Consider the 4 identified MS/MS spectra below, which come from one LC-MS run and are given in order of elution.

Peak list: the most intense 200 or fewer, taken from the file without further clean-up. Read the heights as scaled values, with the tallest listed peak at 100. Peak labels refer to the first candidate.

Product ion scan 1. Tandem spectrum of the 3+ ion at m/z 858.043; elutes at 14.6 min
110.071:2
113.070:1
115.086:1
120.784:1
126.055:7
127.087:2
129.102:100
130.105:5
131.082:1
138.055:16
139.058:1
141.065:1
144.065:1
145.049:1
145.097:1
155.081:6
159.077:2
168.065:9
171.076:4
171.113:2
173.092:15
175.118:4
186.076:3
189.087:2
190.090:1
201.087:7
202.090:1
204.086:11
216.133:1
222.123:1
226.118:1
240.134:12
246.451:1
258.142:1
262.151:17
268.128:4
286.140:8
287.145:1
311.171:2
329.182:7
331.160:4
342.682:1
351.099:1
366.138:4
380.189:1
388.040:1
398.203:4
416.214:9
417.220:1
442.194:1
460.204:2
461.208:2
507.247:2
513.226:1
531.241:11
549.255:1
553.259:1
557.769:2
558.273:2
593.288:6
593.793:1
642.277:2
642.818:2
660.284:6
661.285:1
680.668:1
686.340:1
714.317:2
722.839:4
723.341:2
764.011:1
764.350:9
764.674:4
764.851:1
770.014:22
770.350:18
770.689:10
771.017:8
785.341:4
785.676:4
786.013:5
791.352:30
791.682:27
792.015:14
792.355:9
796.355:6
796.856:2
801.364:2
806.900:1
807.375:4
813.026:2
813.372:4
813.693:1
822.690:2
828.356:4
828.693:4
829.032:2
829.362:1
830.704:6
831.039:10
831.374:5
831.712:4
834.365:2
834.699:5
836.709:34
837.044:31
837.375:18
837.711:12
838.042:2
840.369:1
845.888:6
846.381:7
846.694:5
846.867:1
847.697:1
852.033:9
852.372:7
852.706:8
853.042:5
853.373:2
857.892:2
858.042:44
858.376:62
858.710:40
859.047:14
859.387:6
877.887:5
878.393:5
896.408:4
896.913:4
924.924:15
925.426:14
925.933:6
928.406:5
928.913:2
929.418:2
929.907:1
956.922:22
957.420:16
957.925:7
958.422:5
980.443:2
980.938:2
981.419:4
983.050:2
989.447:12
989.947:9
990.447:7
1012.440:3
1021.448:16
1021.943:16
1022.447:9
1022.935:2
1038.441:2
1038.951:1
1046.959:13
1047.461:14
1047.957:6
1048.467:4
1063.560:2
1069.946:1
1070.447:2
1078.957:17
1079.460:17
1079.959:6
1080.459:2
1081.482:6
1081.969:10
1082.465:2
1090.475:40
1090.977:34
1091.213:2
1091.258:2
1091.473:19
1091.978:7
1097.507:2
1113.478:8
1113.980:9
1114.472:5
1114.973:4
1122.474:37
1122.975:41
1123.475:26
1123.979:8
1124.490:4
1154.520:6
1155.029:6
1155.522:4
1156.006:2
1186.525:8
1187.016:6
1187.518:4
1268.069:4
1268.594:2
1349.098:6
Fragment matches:
* 175.118 = y1 +R
* 262.151 = y2 +S
* 342.682 = y5 2+ +HRE
* 507.247 = y9 2+
* 557.769 = y10 2+ +T
* 593.288 = y11 2+ +A
* 642.818 = y12 2+ +V
* 722.839 = y13 2+ +C[Carbamidomethyl]
* 796.355 = y14 2+ +M[Oxidation]
* 877.887 = y15 2+ +Y
* 928.406 = y16 2+ +T
* 956.922 = y17 2+ +G
* 1021.448 = y18 2+ +E
* 1078.957 = y19 2+ +D
* 1122.474 = y20 2+ +S
* 1186.525 = y21 2+ +K
* 791.352 = y21 3+
* 834.365 = y22 3+ +E
* 201.087 = b2 +AE
* 329.182 = b3 +K
* 416.214 = b4 +S
* 531.241 = b5 +D
* 660.284 = b6 +E
* 981.419 = b9 +GTY
* 1097.507 = y10-NH3
* 549.255 = y10-NH3 2+
* 845.888 = y15-CH4SO 2+
* 896.408 = y16-CH4SO 2+
* 924.924 = y17-CH4SO 2+
* 989.447 = y18-CH4SO 2+
* 1012.440 = y18-H2O 2+
* 1046.959 = y19-CH4SO 2+
* 1069.946 = y19-H2O 2+
* 1090.475 = y20-CH4SO 2+
* 1113.478 = y20-H2O 2+
* 1154.520 = y21-CH4SO 2+
* 311.171 = b3-H2O
* 398.203 = b4-H2O
* 513.226 = b5-H2O
* 642.277 = b6-H2O
* 173.092 = a2
* 836.709 = p-CH4SO 3+
* 852.033 = p-H2O 3+
* 858.042 = p 3+
* 331.160 = internal KSD
* 460.204 = internal EKSD
* 110.071 = imm(H)
* 202.090 = b2 isotope
* 417.220 = b4 isotope
* 558.273 = y10 2+ isotope
* 593.793 = y11 2+ isotope
* 661.285 = b6 isotope
* 723.341 = y13 2+ isotope
* 791.682 = y21 3+ isotope
* 792.015 = y21 3+ 2nd isotope
* 792.355 = y21 3+ 3rd isotope
* 796.856 = y14 2+ isotope
* 837.044 = p-CH4SO 3+ isotope
* 837.375 = p-CH4SO 3+ 2nd isotope
* 837.711 = p-CH4SO 3+ 3rd isotope
* 852.372 = p-H2O 3+ isotope
* 852.706 = p-H2O 3+ 2nd isotope
* 853.042 = p-H2O 3+ 3rd isotope
* 858.376 = p 3+ isotope
* 858.710 = p 3+ 2nd isotope
* 859.047 = p 3+ 3rd isotope
* 878.393 = y15 2+ isotope
* 896.913 = y16-CH4SO 2+ isotope
* 925.426 = y17-CH4SO 2+ isotope
* 925.933 = y17-CH4SO 2+ 2nd isotope
* 928.913 = y16 2+ isotope
* 929.418 = y16 2+ 2nd isotope
* 957.420 = y17 2+ isotope
* 957.925 = y17 2+ 2nd isotope
* 958.422 = y17 2+ 3rd isotope
* 989.947 = y18-CH4SO 2+ isotope
* 990.447 = y18-CH4SO 2+ 2nd isotope
* 1021.943 = y18 2+ isotope
* 1022.447 = y18 2+ 2nd isotope
* 1047.461 = y19-CH4SO 2+ isotope
* 1047.957 = y19-CH4SO 2+ 2nd isotope
* 1048.467 = y19-CH4SO 2+ 3rd isotope
* 1070.447 = y19-H2O 2+ isotope
* 1079.460 = y19 2+ isotope
* 1079.959 = y19 2+ 2nd isotope
* 1080.459 = y19 2+ 3rd isotope
* 1090.977 = y20-CH4SO 2+ isotope
* 1091.473 = y20-CH4SO 2+ 2nd isotope
* 1091.978 = y20-CH4SO 2+ 3rd isotope
* 1113.980 = y20-H2O 2+ isotope
* 1122.975 = y20 2+ isotope
* 1123.475 = y20 2+ 2nd isotope
* 1123.979 = y20 2+ 3rd isotope
* 1155.029 = y21-CH4SO 2+ isotope
* 1155.522 = y21-CH4SO 2+ 2nd isotope
Best match: AEKSDEGTYM[Oxidation]C[Carbamidomethyl]VATNSAGHRESR
How sure: 99%
Theoretical neutral mass: 2571.1078 Da
Backbone bonds with an ion: 17 of 22
Precursor neutral mass: 2571.107 Da

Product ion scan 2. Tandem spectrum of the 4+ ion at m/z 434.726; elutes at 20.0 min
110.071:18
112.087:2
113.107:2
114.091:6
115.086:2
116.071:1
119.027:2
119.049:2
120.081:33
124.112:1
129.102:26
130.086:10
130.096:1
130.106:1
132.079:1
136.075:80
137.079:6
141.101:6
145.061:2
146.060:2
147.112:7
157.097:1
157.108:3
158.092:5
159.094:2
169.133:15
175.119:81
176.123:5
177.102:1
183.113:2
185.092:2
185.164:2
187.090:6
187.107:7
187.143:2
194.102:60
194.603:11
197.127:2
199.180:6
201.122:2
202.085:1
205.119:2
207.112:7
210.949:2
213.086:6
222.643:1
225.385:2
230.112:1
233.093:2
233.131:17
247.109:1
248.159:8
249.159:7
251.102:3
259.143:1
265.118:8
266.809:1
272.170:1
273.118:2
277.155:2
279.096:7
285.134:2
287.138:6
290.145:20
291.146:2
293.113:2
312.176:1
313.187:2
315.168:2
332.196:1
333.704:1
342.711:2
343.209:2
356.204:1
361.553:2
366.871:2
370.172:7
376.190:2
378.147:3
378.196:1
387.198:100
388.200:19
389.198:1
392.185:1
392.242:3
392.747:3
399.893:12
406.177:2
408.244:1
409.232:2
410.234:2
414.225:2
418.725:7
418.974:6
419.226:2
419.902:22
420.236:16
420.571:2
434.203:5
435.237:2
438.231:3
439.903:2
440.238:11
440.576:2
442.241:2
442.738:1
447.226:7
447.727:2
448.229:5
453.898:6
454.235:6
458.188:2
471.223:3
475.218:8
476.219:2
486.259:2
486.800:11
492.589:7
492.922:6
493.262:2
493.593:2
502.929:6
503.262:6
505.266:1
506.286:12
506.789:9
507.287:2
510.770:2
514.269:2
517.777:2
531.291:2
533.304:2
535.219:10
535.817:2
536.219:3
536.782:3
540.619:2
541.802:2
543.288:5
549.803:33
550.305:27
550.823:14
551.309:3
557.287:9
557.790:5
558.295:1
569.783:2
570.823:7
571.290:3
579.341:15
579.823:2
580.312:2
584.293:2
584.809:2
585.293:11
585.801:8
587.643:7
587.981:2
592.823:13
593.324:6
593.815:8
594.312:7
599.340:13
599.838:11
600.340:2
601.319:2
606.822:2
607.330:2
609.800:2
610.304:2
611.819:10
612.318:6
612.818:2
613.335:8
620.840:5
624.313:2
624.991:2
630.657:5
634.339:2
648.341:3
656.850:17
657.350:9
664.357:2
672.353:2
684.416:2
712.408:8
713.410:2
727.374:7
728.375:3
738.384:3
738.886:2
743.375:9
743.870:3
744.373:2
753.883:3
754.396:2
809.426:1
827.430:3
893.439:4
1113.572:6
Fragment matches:
* 175.119 = y1 +R
* 290.145 = y2 +D
* 387.198 = y3 +P
* 194.102 = y3 2+
* 543.288 = y5 +GV
* 727.374 = y7 +PS
* 442.241 = y8 2+ +R
* 506.286 = y9 2+ +K
* 549.803 = y10 2+ +S
* 366.871 = y10 3+
* 599.340 = y11 2+ +V
* 399.893 = y11 3+
* 656.850 = y12 2+ +D
* 438.231 = y12 3+
* 738.384 = y13 2+ +Y
* 492.589 = y13 3+
* 157.108 = y1-H2O
* 158.092 = y1-NH3
* 273.118 = y2-NH3
* 370.172 = y3-NH3
* 648.341 = y12-NH3 2+
* 197.127 = b2-CH4SO
* 406.177 = b3-H2O
* 475.218 = b4-CH4SO
* 233.131 = a2
* 418.725 = p-CH4SO 4+
* 129.102 = internal GV-CO
* 145.061 = internal SG
* 157.097 = internal GV
* 185.092 = internal PS
* 187.107 = internal VS
* 213.086 = internal PD
* 249.159 = internal IY-CO
* 251.102 = internal YD-CO
* 277.155 = internal IY
* 279.096 = internal YD
* 112.087 = imm(R-NH3)
* 136.075 = imm(Y)
* 130.106 = internal GV-CO isotope
* 137.079 = imm(Y) isotope
* 176.123 = y1 isotope
* 194.603 = y3 2+ isotope
* 291.146 = y2 isotope
* 388.200 = y3 isotope
* 418.974 = p-CH4SO 4+ isotope
* 419.226 = p-CH4SO 4+ 2nd isotope
* 442.738 = y8 2+ isotope
* 476.219 = b4-CH4SO isotope
* 492.922 = y13 3+ isotope
* 506.789 = y9 2+ isotope
* 507.287 = y9 2+ 2nd isotope
* 550.305 = y10 2+ isotope
* 599.838 = y11 2+ isotope
* 600.340 = y11 2+ 2nd isotope
* 657.350 = y12 2+ isotope
* 728.375 = y7 isotope
* 738.886 = y13 2+ isotope
Best match: M[Oxidation]IYDVSKRPSGVPDR
How sure: 99%
Theoretical neutral mass: 1734.8723 Da
Backbone bonds with an ion: 11 of 14
Precursor neutral mass: 1734.875 Da

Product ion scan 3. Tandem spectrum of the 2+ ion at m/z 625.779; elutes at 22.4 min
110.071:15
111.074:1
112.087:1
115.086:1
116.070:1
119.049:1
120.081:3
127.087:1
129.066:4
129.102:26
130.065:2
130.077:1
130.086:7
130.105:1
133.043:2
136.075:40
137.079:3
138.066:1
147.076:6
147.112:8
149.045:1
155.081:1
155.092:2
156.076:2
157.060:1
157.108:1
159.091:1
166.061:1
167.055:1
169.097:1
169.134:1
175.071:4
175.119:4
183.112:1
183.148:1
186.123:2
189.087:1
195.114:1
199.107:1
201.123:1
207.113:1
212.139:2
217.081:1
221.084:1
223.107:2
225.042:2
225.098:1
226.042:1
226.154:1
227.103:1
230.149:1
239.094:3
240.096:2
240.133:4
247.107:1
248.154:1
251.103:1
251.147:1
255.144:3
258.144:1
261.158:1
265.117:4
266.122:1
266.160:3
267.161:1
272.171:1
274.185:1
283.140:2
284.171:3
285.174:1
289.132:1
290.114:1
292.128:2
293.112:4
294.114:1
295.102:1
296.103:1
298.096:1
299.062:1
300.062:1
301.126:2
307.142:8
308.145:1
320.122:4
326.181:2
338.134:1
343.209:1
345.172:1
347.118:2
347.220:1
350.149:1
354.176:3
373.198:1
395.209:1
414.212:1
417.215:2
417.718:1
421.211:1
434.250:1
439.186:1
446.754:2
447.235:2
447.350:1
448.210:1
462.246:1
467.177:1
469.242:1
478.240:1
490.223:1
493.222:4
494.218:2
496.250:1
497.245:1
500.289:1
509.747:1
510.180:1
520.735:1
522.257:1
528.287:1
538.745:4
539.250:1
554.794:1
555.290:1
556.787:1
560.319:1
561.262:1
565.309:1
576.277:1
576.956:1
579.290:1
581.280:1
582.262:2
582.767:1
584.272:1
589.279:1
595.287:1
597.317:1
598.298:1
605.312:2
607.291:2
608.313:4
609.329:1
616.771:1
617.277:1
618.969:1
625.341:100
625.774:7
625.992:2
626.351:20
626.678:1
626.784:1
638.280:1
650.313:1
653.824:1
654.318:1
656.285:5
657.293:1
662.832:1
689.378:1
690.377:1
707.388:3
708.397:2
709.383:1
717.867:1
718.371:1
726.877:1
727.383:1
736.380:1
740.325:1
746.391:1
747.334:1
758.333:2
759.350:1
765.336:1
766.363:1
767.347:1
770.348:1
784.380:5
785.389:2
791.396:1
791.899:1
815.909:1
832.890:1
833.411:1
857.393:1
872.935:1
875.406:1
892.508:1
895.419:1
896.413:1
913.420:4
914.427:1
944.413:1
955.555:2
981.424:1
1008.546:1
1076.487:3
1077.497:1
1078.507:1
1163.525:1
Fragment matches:
* 147.112 = y1 +K
* 307.142 = y2 +C[Carbamidomethyl]
* 493.222 = y3 +W
* 656.285 = y4 +Y
* 784.380 = y5 +K
* 913.420 = y6 +E
* 1076.487 = y7 +Y
* 538.745 = y7 2+
* 1163.525 = y8 +S
* 582.262 = y8 2+
* 175.071 = b2 +SS
* 338.134 = b3 +Y
* 467.177 = b4 +E
* 758.333 = b6 +KY
* 944.413 = b7 +W
* 129.102 = y1-H2O
* 130.086 = y1-NH3
* 290.114 = y2-NH3
* 767.347 = y5-NH3
* 895.419 = y6-H2O
* 448.210 = y6-H2O 2+
* 157.060 = b2-H2O
* 320.122 = b3-H2O
* 289.132 = b5-H2O 2+
* 740.325 = b6-H2O
* 147.076 = a2
* 616.771 = p-H2O 2+
* 625.774 = p 2+
* 223.107 = internal SY-CO
* 230.149 = internal EK-CO
* 240.133 = internal EK-H2O
* 251.103 = internal SY
* 258.144 = internal EK
* 265.117 = internal YE-CO
* 293.112 = internal YE
* 347.118 = internal WC[Carbamidomethyl]
* 350.149 = internal YW
* 421.211 = internal YEK
* 478.240 = internal KYW
* 510.180 = internal YWC[Carbamidomethyl]
* 584.272 = internal YEKY
* 607.291 = internal EKYW
* 133.043 = imm(C(cam))
* 136.075 = imm(Y)
* 159.091 = imm(W)
* 137.079 = imm(Y) isotope
* 266.122 = internal YE-CO isotope
* 294.114 = internal YE isotope
* 308.145 = y2 isotope
* 539.250 = y7 2+ isotope
* 582.767 = y8 2+ isotope
* 657.293 = y4 isotope
* 785.389 = y5 isotope
* 914.427 = y6 isotope
* 1077.497 = y7 isotope
* 1078.507 = y7 2nd isotope
Best match: SSYEKYWC[Carbamidomethyl]K
How sure: 99%
Theoretical neutral mass: 1249.5438 Da
Backbone bonds with an ion: 8 of 8
Precursor neutral mass: 1249.543 Da

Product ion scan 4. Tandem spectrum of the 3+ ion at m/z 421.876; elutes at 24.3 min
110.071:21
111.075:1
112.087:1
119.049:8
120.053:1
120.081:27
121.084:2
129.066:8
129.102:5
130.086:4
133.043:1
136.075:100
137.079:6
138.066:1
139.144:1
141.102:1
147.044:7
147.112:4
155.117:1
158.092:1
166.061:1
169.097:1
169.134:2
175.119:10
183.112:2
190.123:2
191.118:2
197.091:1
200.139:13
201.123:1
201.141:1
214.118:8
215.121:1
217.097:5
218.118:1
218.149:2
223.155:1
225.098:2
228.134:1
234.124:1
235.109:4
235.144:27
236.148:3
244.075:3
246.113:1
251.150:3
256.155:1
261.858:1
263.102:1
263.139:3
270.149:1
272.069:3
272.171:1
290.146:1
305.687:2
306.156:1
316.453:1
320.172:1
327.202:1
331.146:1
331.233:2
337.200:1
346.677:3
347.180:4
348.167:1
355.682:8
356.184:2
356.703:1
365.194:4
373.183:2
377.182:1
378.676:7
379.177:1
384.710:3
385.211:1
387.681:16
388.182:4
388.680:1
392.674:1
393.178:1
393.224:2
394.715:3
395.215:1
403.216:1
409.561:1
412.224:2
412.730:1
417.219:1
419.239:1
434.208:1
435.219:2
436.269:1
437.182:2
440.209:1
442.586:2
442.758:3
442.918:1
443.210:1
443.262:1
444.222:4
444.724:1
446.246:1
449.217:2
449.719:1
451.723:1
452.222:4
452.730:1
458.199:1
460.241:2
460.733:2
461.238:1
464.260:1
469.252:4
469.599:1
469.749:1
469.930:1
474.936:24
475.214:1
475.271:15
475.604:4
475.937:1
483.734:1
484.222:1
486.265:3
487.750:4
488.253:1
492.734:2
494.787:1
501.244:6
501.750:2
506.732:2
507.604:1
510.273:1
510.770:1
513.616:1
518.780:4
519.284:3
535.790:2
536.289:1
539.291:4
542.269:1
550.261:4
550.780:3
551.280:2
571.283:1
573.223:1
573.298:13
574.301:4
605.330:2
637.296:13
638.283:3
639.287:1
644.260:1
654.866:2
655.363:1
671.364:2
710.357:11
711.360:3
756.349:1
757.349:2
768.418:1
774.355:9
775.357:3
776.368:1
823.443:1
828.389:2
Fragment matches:
* 175.119 = y1 +R
* 290.146 = y2 +D
* 437.182 = y3 +M[Oxidation]
* 550.261 = y4 +L
* 637.296 = y5 +S
* 774.355 = y6 +H
* 387.681 = y6 2+
* 444.222 = y7 2+ +L
* 501.244 = y8 2+ +N
* 550.780 = y9 2+ +V
* 263.139 = b2 +YV
* 377.182 = b3 +N
* 158.092 = y1-NH3
* 373.183 = y3-CH4SO
* 486.265 = y4-CH4SO
* 573.298 = y5-CH4SO
* 710.357 = y6-CH4SO
* 756.349 = y6-H2O
* 355.682 = y6-CH4SO 2+
* 378.676 = y6-H2O 2+
* 823.443 = y7-CH4SO
* 412.224 = y7-CH4SO 2+
* 435.219 = y7-H2O 2+
* 492.734 = y8-NH3 2+
* 518.780 = y9-CH4SO 2+
* 542.269 = y9-NH3 2+
* 235.144 = a2
* 183.112 = internal SL-H2O
* 200.139 = internal NL-CO
* 201.123 = internal SL
* 214.118 = internal VN
* 223.155 = internal LH-CO
* 225.098 = internal HS
* 228.134 = internal NL
* 251.150 = internal LH
* 327.202 = internal VNL
* 365.194 = internal NLH
* 452.222 = internal NLHS
* 464.260 = internal VNLH
* 110.071 = imm(H)
* 112.087 = imm(R-NH3)
* 136.075 = imm(Y)
* 111.075 = imm(H) isotope
* 137.079 = imm(Y) isotope
* 201.141 = internal NL-CO isotope
* 215.121 = internal VN isotope
* 236.148 = a2 isotope
* 356.184 = y6-CH4SO 2+ isotope
* 379.177 = y6-H2O 2+ isotope
* 388.182 = y6 2+ isotope
* 412.730 = y7-CH4SO 2+ isotope
* 444.724 = y7 2+ isotope
* 501.750 = y8 2+ isotope
* 519.284 = y9-CH4SO 2+ isotope
* 551.280 = y9 2+ isotope
* 574.301 = y5-CH4SO isotope
* 711.360 = y6-CH4SO isotope
* 775.357 = y6 isotope
Best match: YVNLHSLM[Oxidation]DR
How sure: 99%
Theoretical neutral mass: 1262.6078 Da
Backbone bonds with an ion: 9 of 9
Precursor neutral mass: 1262.606 Da

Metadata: The biological source of the sample is Homo sapiens. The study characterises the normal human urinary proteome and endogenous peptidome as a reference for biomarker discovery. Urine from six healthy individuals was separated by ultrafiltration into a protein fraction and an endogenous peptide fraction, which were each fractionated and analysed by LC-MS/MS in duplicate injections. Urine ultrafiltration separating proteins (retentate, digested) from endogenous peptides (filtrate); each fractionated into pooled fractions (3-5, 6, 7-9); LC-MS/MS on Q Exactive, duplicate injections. Recorded for this sample: material: urine; clinical group: healthy; extract: protein fraction (ultrafiltration retentate, digested); fraction: fraction 7-9; method: LC-MS/MS, Q Exactive. Note that fragmentation was by HCD.